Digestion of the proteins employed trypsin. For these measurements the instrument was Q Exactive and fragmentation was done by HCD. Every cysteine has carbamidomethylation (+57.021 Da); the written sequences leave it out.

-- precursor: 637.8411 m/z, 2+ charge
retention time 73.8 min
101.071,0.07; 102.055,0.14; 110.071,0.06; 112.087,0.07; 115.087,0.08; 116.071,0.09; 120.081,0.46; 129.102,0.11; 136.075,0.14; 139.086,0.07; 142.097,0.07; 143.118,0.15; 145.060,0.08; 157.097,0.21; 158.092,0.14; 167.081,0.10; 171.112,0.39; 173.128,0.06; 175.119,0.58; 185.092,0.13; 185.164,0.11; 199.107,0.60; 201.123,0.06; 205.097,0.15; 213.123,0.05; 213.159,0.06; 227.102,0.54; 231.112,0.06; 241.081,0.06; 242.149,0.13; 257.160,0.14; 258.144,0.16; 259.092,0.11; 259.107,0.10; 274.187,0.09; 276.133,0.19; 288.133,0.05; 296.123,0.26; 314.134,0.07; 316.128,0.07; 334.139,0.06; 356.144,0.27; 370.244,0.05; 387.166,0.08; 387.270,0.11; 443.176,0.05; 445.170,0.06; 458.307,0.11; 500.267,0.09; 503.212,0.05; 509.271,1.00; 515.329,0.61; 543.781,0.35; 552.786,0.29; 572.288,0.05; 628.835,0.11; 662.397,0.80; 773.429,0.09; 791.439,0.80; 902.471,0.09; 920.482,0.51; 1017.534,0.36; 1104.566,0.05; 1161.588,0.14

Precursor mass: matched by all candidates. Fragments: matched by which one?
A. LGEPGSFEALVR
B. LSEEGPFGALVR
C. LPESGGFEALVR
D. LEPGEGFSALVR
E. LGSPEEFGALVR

Selected: E, LGSPEEFGALVR. Compare the matched b and y ions: 8 for A, 8 for B, 6 for C, 5 for D and 15 for E.

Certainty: almost certain
Fragment assignments: 175.119 y1, 274.187 y2, 387.270 y3, 458.307 y4, 515.329 y5, 662.397 y6, 791.439 y7, 920.482 y8, 1017.534 y9, 509.271 y9²⁺, 1104.566 y10, 552.786 y10²⁺, 1161.588 y11, 171.112 b2, 258.144 b3, 158.092 y1-NH3, 257.160 y2-NH3, 370.244 y3-NH3, 773.429 y7-H2O, 902.471 y8-H2O, 500.267 y9-H2O²⁺, 543.781 y10-H2O²⁺, 572.288 y11-H2O²⁺, 143.118 a2, 628.835 prec-H2O²⁺, 145.060 GS internal, 157.097 SP-CO internal, 167.081 SP-H2O internal, 185.092 SP internal, 185.164 LV-CO internal, 199.107 PE-CO internal, 205.097 FG internal, 213.159 LV internal, 227.102 PE internal, 241.081 EE-H2O internal, 242.149 GAL internal, 259.092 EE internal, 276.133 FGA internal, 296.123 SPE-H2O internal, 314.134 SPE internal, 316.128 EFG-H2O internal, 334.139 EFG internal, 356.144 PEE internal, 443.176 SPEE internal, 503.212 PEEF internal, 102.055 immonium E, 112.087 immonium R-NH3, 120.081 immonium F